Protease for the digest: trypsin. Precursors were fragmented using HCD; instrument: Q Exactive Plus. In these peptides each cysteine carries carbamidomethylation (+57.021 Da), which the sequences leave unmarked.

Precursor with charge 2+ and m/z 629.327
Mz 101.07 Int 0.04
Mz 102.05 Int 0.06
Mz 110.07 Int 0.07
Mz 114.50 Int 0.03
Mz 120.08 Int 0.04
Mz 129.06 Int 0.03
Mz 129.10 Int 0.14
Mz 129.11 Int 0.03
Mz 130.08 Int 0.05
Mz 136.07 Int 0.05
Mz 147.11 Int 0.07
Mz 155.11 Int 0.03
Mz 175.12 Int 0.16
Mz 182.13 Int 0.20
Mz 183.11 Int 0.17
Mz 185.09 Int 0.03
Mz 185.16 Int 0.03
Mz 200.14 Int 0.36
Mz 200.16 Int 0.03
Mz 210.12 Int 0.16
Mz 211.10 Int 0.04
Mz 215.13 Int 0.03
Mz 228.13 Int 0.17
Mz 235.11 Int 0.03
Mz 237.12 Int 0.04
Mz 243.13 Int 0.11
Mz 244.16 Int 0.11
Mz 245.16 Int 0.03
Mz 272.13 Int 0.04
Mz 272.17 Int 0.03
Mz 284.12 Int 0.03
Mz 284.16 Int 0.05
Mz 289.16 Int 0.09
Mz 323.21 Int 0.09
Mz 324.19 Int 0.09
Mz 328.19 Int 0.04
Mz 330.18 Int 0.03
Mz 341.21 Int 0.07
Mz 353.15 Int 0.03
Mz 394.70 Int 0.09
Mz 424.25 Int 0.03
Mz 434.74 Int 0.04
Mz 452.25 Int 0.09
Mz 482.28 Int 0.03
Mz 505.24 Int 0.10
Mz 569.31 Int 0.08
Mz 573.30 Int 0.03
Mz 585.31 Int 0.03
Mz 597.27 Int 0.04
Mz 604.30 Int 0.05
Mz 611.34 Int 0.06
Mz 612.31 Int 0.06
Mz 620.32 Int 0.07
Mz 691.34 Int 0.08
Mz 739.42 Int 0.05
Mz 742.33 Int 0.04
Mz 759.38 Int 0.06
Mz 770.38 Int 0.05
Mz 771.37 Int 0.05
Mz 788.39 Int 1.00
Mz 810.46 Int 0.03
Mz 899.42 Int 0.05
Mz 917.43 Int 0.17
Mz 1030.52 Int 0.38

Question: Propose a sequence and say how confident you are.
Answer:
1. QVLEPSVSENR (confidence 99%)

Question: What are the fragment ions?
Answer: int LE 243.13; y2 289.16; b3-18 323.21; b3-17 324.19; b3 341.21; y7^2 394.70; b4-18 452.25; y4 505.24; y5 604.30; precursor-18^2 620.32; y6 691.34; y7-18 770.38; y7-17 771.37; y7 788.39; y8-18 899.42; y8 917.43; y9 1030.52

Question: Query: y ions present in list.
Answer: y2, y4, y5, y6, y7, y8 and y9.

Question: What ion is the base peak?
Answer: At m/z 788.39: y7, corresponding to the last 7 residues (PSVSENR), charge 1+.